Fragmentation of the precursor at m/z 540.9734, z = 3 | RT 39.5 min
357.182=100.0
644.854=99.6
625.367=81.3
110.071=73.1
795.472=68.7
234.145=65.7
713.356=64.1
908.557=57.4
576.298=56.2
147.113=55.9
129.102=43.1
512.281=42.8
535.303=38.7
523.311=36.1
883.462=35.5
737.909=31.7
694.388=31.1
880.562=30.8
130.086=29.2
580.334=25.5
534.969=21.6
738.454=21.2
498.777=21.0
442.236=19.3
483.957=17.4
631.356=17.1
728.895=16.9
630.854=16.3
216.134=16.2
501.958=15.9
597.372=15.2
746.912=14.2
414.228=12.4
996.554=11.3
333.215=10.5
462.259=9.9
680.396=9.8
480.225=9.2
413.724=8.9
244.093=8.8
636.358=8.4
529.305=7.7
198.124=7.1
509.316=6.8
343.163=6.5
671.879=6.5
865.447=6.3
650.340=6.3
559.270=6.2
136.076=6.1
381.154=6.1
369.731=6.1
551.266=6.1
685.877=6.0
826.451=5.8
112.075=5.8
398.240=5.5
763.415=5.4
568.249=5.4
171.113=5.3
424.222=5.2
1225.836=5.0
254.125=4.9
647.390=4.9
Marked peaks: 110.071 = immonium H; 129.102 = y1-H2O; 130.086 = y1-NH3; 147.113 = y1; 171.113 = internal LG; 216.134 = y2-H2O; 234.145 = y2; 244.093 = internal NE; 333.215 = y3; 343.163 = internal NEV; 357.182 = y6 2+; 369.731 = b6 2+; 381.154 = internal HNE; 398.240 = b7 2+; 413.724 = y7 2+; 424.222 = b3-NH3; 442.236 = y8 2+; 462.259 = y4; 483.957 = y13 3+; 498.777 = y9 2+; 512.281 = b4; 523.311 = b9 2+; 534.969 = precursor-H2O 3+; 535.303 = precursor-NH3 3+; 559.270 = y5-NH3; 576.298 = y5; 580.334 = b10 2+; 597.372 = a5; 625.367 = b5; 644.854 = b11 2+; 685.877 = b12-NH3 2+; 694.388 = b12 2+; 713.356 = y6; 728.895 = b13-H2O 2+; 737.909 = b13 2+; 738.454 = b6; 795.472 = b7; 865.447 = y8-H2O; 880.562 = a8; 883.462 = y8; 908.557 = b8; 996.554 = y9
Ranked matches: {"[Acetyl]-ERLAILGIHNEVSK": "99%"}
Chemical formula: C71H121N21O22 | Bonds covered: 11 of 13 | Protein match: Alpha-actinin-1 (ACTN1, P12814) | Residues: 564-577 | Observed mass: 1619.898 Da | Residues the ladder does not order: R2-A4

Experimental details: Sample species: Homo sapiens. The sample was digested using trypsin. The peptide ions were fragmented by HCD.